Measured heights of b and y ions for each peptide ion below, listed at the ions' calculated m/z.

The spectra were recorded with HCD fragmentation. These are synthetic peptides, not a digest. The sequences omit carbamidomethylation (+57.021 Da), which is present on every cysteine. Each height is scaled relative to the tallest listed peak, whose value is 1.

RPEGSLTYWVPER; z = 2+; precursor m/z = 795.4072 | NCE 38
175.119   1.00 (y1)
254.161   0.10 (b2)
304.162   0.04 (y2)
383.204   0.15 (b3)
401.214   0.43 (y3)
500.283   0.08 (y4)
640.341   0.04 (b6)
686.362   0.12 (y5)
741.389   0.12 (b7)
849.425   0.09 (y6)
904.452   0.31 (b8)
950.473   0.12 (y7)
1063.557   0.15 (y8)
1090.532   0.23 (b9)
1150.589   0.07 (y9)
1189.600   0.18 (b10)
1207.611   0.20 (y10)
1336.653   0.14 (y11)
1415.695   0.10 (b12)
1433.706   0.32 (y12)

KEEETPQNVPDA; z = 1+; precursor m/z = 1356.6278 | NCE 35
258.145   0.05 (b2)
302.135   0.23 (y3)
387.187   0.06 (b3)
401.203   0.05 (y4)
515.246   0.02 (y5)
516.230   0.08 (b4)
617.278   0.44 (b5)
714.330   0.07 (b6)
740.357   0.45 (y7)
841.405   0.06 (y8)
842.389   0.21 (b7)
956.432   0.35 (b8)
1055.500   1.00 (b9)
1152.553   0.02 (b10)
1267.580   0.06 (b11)

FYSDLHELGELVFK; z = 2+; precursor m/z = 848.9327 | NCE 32
147.113   0.45 (y1)
294.181   1.00 (y2)
311.139   0.32 (b2)
393.250   0.19 (y3)
398.171   0.06 (b3)
506.334   0.11 (y4)
513.198   0.16 (b4)
536.295   0.25 (y9^2)
592.837   0.07 (y10^2)
596.269   0.06 (b10^2)
626.282   0.06 (b5)
650.351   0.06 (y11^2)
692.398   0.24 (y6)
693.867   0.23 (y12^2)
763.341   0.23 (b6)
775.398   0.13 (y13^2)
805.482   0.30 (y7)
892.384   0.25 (b7)
934.524   0.31 (y8)
1005.468   0.19 (b8)
1062.489   0.09 (b9)
1071.583   0.38 (y9)
1184.667   0.05 (y10)
1191.532   0.48 (b10)
1299.694   0.07 (y11)
1304.616   0.31 (b11)
1386.726   0.18 (y12)
1403.684   0.21 (b12)
1550.753   0.05 (b13)

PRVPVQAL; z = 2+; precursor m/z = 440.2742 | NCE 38
132.102   0.77 (y1)
203.139   0.33 (y2)
225.645   0.29 (b4^2)
254.161   0.46 (b2)
275.179   0.12 (b5^2)
331.198   0.06 (y3)
339.208   0.07 (b6^2)
353.230   0.57 (b3)
450.282   0.09 (b4)
549.351   1.00 (b5)
677.409   0.48 (b6)
748.446   0.07 (b7)

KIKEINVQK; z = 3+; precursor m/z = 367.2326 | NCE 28
147.113   0.91 (y1)
242.186   0.22 (b2)
275.171   0.53 (y2)
301.187   0.09 (y5^2)
374.240   0.69 (y3)
413.263   0.25 (b7^2)
429.756   0.72 (y7^2)
477.293   0.16 (b8^2)
486.298   0.75 (y8^2)
488.283   1.00 (y4)
499.324   0.22 (b4)
601.367   0.28 (y5)
726.451   0.09 (b6)
730.409   0.91 (y6)
825.519   0.16 (b7)
858.504   0.16 (y7)

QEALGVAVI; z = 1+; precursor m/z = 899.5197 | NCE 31
231.170   0.07 (y2)
258.108   0.50 (b2)
302.207   0.05 (y3)
329.146   1.00 (b3)
442.230   0.15 (b4)
499.251   0.29 (b5)
598.320   0.27 (b6)
669.357   0.46 (b7)
768.425   0.14 (b8)

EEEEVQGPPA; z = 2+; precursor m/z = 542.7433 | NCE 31
187.108   0.84 (y2)
259.092   0.34 (b2)
284.160   1.00 (y3)
341.182   0.32 (y4)
388.135   0.10 (b3)
517.178   0.16 (b4)
568.309   0.05 (y6)
616.246   0.08 (b5)
801.326   0.24 (b7)

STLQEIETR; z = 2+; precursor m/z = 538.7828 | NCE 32
175.119   0.11 (y1)
189.087   0.40 (b2)
259.650   0.03 (y4^2)
276.167   0.44 (y2)
302.171   0.04 (b3)
388.201   0.07 (y6^2)
405.209   0.31 (y3)
430.230   0.04 (b4)
444.743   0.09 (y7^2)
518.293   0.50 (y4)
559.272   0.04 (b5)
647.336   1.00 (y5)
775.394   0.92 (y6)
888.479   0.42 (y7)

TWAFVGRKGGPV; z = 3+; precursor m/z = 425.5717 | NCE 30
215.139   1.00 (y2)
288.134   0.01 (b2)
385.238   0.02 (y8^2)
458.772   0.03 (y9^2)
494.290   0.09 (y10^2)
587.330   0.01 (y11^2)
670.399   0.02 (y7)
769.468   0.02 (y8)